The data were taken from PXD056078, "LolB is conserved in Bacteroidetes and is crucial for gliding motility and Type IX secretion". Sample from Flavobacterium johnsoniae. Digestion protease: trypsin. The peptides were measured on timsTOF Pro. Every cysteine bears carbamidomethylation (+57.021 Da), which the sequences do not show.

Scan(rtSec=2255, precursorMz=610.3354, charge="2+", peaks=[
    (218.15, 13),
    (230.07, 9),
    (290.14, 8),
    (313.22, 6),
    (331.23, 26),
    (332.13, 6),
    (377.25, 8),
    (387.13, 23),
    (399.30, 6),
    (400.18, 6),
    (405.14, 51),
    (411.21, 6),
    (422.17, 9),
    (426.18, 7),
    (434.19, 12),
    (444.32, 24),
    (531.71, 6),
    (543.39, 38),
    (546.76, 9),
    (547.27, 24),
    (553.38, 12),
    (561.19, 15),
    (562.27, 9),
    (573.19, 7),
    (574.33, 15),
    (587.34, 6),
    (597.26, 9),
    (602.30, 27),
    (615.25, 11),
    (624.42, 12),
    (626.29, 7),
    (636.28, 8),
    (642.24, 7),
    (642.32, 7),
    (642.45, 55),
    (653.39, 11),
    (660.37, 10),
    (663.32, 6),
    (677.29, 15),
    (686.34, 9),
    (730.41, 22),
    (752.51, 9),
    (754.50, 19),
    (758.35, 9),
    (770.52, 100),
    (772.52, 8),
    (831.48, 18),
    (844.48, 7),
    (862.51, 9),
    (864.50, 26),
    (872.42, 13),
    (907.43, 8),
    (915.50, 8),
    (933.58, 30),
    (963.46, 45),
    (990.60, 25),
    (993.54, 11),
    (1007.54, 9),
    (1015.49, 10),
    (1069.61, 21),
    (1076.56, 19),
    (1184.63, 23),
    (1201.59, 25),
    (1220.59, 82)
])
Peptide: DNGYQVVLLAK (high)
Modifications: none
Formula: C55H90N14O17
Calculated monoisotopic mass: 1218.6608 Da
Precursor error: -3.8 ppm
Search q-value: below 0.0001
Source protein: DNA polymerase III subunit alpha (BKM63_07510, A0A1J7CME5)
Residues: 359-369
Neutral mass: 1218.656 Da
Order not shown by the fragments: D1-N2, A10-K11
Fragment ions: 218.15 is y2, 331.23 is y3, 444.32 is y4, 543.39 is y5, 642.45 is y6, 770.52 is y7, 933.58 is y8, 990.60 is y9, 230.07 is b2, 677.29 is b6, 313.22 is y6-17^2+, 377.25 is y7-17^2+, 561.19 is b5-17, 758.35 is b7-18, 872.42 is b8-17